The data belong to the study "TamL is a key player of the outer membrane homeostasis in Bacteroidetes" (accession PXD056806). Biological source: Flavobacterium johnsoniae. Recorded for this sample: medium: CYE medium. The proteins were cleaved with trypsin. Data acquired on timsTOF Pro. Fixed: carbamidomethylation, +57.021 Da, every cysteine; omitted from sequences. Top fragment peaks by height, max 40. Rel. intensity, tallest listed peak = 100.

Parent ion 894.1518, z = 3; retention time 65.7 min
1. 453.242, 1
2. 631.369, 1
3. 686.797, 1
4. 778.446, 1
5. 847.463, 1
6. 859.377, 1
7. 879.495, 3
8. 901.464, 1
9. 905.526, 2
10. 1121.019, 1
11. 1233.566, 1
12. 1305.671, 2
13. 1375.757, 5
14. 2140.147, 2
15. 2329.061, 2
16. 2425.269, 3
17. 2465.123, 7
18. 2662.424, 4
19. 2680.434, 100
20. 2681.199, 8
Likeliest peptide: AALASGAHLLKVENPDDVTYQNIIK (90%)
Modifications: none
Monoisotopic mass: 2679.4232 Da
Precursor error: +3.9 ppm
Source protein: HAD-superfamily hydrolase, subfamily IA, variant 3 (Fjoh_0350, A5FN28)
Measured neutral mass: 2679.434 Da
Residues whose order the peaks leave open: A1-L3, A4-L10, K11-E13, P15-V18, Y20-K25
What each peak is: {"prec": 2680.434, "b14": 1375.757, "y22": 2425.269, "y7": 879.495, "y11": 1305.671, "b10": 905.526, "b6-H2O": 453.242, "y6": 778.446, "b13++": 631.369, "b18++": 901.464}